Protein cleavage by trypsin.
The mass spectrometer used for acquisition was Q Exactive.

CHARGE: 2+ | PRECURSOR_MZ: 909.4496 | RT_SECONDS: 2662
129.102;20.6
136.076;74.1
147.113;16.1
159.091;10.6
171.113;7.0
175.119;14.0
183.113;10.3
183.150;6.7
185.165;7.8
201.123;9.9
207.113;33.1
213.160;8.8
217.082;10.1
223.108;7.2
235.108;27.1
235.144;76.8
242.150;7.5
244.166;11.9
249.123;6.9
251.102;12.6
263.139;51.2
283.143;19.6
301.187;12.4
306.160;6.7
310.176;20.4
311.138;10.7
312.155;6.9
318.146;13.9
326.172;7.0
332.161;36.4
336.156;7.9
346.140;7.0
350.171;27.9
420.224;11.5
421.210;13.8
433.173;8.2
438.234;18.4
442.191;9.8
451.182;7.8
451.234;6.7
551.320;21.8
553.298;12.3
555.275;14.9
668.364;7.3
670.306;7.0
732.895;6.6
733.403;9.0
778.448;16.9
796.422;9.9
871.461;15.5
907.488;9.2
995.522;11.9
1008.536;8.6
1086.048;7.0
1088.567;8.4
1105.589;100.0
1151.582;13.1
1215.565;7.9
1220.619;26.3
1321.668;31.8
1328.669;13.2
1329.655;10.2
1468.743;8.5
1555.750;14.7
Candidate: VYSFTDPTENLLQYK (prob. 0.99)
Elemental formula: C84H124N18O27
Mass error: -2.0 ppm
Share of listed intensity explained: 72%
Backbone bonds with an ion: 12 of 14
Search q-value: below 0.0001
Observed mass: 1816.885 Da
Residues the ladder does not order: V1-Y2, N10-L11
Explained peaks: 129.102 [y1-H2O+]; 136.076 [immonium Y]; 147.113 [y1+]; 207.113 [int(SF-CO)]; 217.082 [int(TD)]; 223.108 [int(YS-CO)]; 235.108 [int(SF)]; 235.144 [a2+]; 242.150 [int(LQ)]; 249.123 [int(FT)]; 251.102 [int(YS)]; 263.139 [b2+]; 310.176 [y2+]; 318.146 [int(SFT-H2O)]; 332.161 [b3-H2O+]; 336.156 [int(SFT)]; 350.171 [b3+]; 420.224 [y3-H2O+]; 421.210 [y3-NH3+]; 438.234 [y3+]; 442.191 [int(PTEN)]; 451.182 [int(SFTD)]; 551.320 [y4+]; 553.298 [y9++]; 555.275 [int(PTENL)]; 668.364 [int(PTENLL)]; 778.448 [y6+]; 907.488 [y7+]; 1008.536 [y8+]; 1088.567 [y9-NH3+]; 1105.589 [y9+]; 1220.619 [y10+]; 1321.668 [y11+]; 1468.743 [y12+]